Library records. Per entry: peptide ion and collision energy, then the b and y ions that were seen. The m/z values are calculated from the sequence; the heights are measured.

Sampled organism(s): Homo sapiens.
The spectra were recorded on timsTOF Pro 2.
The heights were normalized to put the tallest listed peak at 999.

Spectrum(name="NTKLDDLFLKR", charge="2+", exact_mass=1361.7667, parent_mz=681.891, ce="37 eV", ms2={216.098: (714, "b2"), 303.214: (593, "y2"), 344.193: (593, "b3"), 416.298: (390, "y3"), 457.277: (473, "b4"), 563.366: (496, "y4"), 572.304: (466, "b5"), 676.450: (451, "y5"), 687.331: (556, "b6"), 791.477: (466, "y6"), 800.415: (511, "b7"), 906.504: (608, "y7"), 947.483: (248, "b8"), 1019.588: (736, "y8"), 1060.567: (165, "b9"), 1147.683: (999, "y9"), 1188.662: (143, "b10")})

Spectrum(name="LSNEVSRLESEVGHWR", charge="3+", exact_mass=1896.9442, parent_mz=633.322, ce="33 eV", ms2={361.198: (216, "y2"), 435.714: (340, "y7 2+"), 444.209: (293, "b4"), 498.257: (360, "y3"), 555.279: (664, "y4"), 558.288: (402, "b10 2+"), 654.347: (453, "y5"), 678.344: (319, "y11 2+"), 727.879: (587, "y12 2+"), 769.384: (515, "b14 2+"), 783.390: (144, "y6"), 792.400: (360, "y13 2+"), 849.421: (999, "y14 2+"), 870.422: (330, "y7"), 892.937: (716, "y15 2+"), 899.495: (510, "b8"), 999.464: (46, "y8"), 1028.537: (293, "b9"), 1244.612: (155, "b11")})

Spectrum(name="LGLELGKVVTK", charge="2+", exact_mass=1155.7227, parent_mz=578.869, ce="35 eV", ms2={347.229: (319, "y3"), 413.239: (389, "b4"), 446.297: (375, "y4"), 526.324: (395, "b5"), 574.392: (395, "y5"), 583.345: (312, "b6"), 631.414: (902, "y6"), 711.440: (409, "b7"), 744.498: (458, "y7"), 810.508: (513, "b8"), 873.540: (999, "y8"), 909.577: (430, "b9"), 986.624: (180, "y9"), 1010.624: (257, "b10"), 1043.646: (458, "y10")})

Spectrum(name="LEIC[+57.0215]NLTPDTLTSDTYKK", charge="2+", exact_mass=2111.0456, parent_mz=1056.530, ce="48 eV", ms2={516.249: (999, "b4"), 539.319: (755, "y4"), 654.346: (755, "y5"), 741.378: (707, "y6"), 743.376: (122, "b6"), 844.423: (670, "b7"), 1056.503: (804, "b9"), 1056.557: (999, "y9"), 1268.637: (621, "y11"), 1270.635: (292, "b11"), 1369.685: (158, "y12"), 1371.682: (779, "b12"), 1482.769: (122, "y13"), 1596.812: (317, "y14")})

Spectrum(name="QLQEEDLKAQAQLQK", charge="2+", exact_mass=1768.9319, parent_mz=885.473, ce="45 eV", ms2={242.150: (887, "b2"), 388.255: (606, "y3"), 628.294: (629, "b5"), 715.410: (775, "y6"), 786.447: (370, "y7"), 914.542: (853, "y8"), 984.500: (101, "b8"), 1055.537: (999, "b9"), 1254.632: (842, "b11"), 1400.738: (640, "y12"), 1528.797: (146, "y13")})

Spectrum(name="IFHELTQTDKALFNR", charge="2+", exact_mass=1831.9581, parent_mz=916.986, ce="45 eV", ms2={527.261: (644, "b4"), 620.352: (774, "y5"), 640.345: (623, "b5"), 741.393: (516, "b6"), 748.446: (537, "y6"), 869.452: (999, "b7"), 1092.580: (494, "y9"), 1193.627: (601, "y10"), 1213.621: (290, "b10"), 1306.711: (655, "y11"), 1435.754: (247, "y12")})

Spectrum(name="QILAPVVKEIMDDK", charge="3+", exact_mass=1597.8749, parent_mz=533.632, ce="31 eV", ms2={262.140: (747, "y2"), 508.207: (699, "y4"), 538.786: (999, "y9 2+"), 587.313: (989, "y10 2+"), 621.291: (592, "y5"), 679.373: (582, "y12 2+"), 750.334: (504, "y6"), 878.429: (824, "y7"), 977.497: (786, "y8"), 1076.566: (553, "y9")})

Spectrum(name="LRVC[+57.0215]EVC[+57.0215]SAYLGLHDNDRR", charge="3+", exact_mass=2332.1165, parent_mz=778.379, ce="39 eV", ms2={331.220: (505, "y2"), 491.744: (943, "y8 2+"), 560.290: (584, "y4"), 629.818: (999, "y10 2+"), 675.317: (550, "y5"), 704.839: (887, "b12 2+"), 757.403: (101, "b6"), 812.376: (763, "y6"), 838.402: (225, "y14 2+"), 887.424: (898, "b15 2+"), 902.923: (662, "y15 2+"), 982.939: (876, "y16 2+"), 1001.959: (539, "b17 2+"), 1080.010: (842, "b18 2+"), 1408.671: (876, "b12")})

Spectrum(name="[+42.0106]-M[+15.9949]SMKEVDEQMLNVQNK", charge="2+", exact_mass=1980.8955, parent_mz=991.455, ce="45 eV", ms2={261.156: (999, "y2"), 488.283: (972, "y4"), 602.326: (999, "y5"), 974.509: (626, "y8"), 1103.551: (773, "y9"), 1218.578: (373, "y10"), 1317.647: (320, "y11")})

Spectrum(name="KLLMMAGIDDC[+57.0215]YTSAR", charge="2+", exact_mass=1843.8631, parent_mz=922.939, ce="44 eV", ms2={242.186: (466, "b2"), 355.270: (446, "b3"), 486.311: (236, "b4"), 617.351: (74, "b5"), 688.388: (823, "b6"), 745.410: (243, "b7"), 757.330: (486, "y6"), 858.494: (425, "b8"), 872.357: (304, "y7"), 973.521: (297, "b9"), 987.384: (999, "y8"), 1088.548: (216, "b10"), 1100.468: (567, "y9"), 1157.489: (749, "y10"), 1228.526: (446, "y11"), 1359.567: (61, "y12"), 1490.607: (358, "y13"), 1603.691: (223, "y14")})